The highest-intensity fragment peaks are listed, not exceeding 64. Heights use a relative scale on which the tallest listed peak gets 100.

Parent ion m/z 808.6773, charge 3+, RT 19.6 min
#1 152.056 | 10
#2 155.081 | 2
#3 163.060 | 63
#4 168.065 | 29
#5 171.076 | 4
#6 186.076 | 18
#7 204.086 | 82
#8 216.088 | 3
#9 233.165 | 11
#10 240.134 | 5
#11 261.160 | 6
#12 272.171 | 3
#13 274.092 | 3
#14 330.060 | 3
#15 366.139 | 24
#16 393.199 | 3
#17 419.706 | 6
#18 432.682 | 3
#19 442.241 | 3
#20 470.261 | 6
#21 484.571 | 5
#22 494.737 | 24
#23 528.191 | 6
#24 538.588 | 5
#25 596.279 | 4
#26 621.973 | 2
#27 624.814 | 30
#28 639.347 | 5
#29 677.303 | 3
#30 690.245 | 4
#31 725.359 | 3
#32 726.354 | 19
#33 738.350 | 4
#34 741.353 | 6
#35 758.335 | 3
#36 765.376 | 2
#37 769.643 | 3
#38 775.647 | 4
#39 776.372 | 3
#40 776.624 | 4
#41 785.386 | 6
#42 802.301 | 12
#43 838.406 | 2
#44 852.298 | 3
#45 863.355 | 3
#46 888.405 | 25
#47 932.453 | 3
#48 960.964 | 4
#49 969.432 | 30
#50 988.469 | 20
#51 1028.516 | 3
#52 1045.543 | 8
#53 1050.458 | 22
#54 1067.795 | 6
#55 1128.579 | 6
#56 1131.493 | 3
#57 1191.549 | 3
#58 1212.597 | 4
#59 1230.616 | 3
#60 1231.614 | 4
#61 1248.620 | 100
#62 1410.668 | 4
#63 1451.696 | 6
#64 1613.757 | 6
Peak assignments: y2 +PR 272.171, y8 785.386, y8(2+) 393.199, b2 +FL 261.160, a2 233.165, HexNAc-2H2O 168.065, HexNAc-H2O 186.076, HexNAc 204.086, HexHexNAc 366.139, Y2(3+) 484.571, Hex2HexNAc 528.191, Y3(3+) 538.588, Y1(2+) 624.814, Y2(2+) 726.354, Y4(2+) 888.405, Y5(2+) 969.432, Y0 1045.543, Y1 1248.620, Y2 1451.696, Y3 1613.757
Potential peptides:
- FLPSN(HexNAc2Hex6)GSAPR: 0.90
Mods: an N-glycan of composition HexNAc2Hex6 on N5; Mass error: -0.4 ppm; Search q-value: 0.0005; Measured neutral mass: 2423.010 Da; Residues whose order the peaks leave open: F1-L2, P3-A8, P9-R10

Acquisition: The digest was prepared with trypsin. Fragmentation | HCD.